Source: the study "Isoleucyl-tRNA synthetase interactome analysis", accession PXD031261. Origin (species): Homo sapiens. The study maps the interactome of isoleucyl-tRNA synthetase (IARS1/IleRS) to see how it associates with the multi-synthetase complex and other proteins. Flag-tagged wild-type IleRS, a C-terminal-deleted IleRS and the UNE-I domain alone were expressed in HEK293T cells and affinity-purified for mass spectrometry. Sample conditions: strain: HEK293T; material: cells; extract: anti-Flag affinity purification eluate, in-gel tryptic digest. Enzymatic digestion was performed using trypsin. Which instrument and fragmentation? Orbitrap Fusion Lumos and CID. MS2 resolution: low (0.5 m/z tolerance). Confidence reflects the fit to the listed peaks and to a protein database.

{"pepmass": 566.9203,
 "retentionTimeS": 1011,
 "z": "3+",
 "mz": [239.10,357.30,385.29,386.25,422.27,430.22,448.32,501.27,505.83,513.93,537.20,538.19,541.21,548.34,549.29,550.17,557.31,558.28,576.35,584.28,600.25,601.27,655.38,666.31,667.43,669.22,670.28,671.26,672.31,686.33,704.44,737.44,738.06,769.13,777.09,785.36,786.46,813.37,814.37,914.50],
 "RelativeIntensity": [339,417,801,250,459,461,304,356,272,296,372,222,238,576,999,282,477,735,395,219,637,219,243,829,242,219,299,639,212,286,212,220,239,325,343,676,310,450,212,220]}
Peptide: THM[Dioxidation]VVANTM[Oxidation]EDFQK (confidence 85%)
Calculated monoisotopic mass: 1697.7389 Da; Precursor error: +0.1 ppm; Intensity explained: 45%; Cleavages seen: 10 of 13; Organism: Homo sapiens; Neutral mass: 1697.739 Da; Order not fixed by the main ion series: T1-H2, M3-V4, F12-Q13
Fragment ions: b2 at 239.10, y3 at 422.27, b4 at 501.27, y8-H2O²⁺ at 505.83, y4 at 537.20, y9-H2O²⁺ at 541.21, b5 at 600.25, b5 M+1 at 601.27, y5 at 666.31, y5 M+1 at 667.43, b6 at 671.26, b6 M+1 at 672.31, b13²⁺ at 777.09, b7 at 785.36, b7 M+1 at 786.46, y6 at 813.37, y6 M+1 at 814.37, y7 at 914.50